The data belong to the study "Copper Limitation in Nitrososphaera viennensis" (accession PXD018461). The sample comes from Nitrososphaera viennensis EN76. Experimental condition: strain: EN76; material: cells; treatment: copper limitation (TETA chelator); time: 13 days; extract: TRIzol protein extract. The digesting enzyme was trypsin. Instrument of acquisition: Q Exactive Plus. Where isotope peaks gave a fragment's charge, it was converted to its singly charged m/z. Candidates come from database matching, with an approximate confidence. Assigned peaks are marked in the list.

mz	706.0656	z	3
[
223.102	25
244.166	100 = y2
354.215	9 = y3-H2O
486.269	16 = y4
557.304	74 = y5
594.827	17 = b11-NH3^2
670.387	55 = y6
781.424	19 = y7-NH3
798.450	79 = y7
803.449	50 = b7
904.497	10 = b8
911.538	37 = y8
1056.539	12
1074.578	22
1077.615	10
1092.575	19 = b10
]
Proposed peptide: KPLMAYVTSTLIQLANQPK, 0.99
PTMs: none; Molecular formula: C96H162N24O27S; Calculated monoisotopic mass: 2115.1762 Da; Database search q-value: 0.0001; Protein: DNA/RNA-binding protein Alba (albA2, A0A060HN46); Protein positions: 31-49; Order not fixed by the main ion series: K1-V7, S9-T10, N16-Q17, P18-K19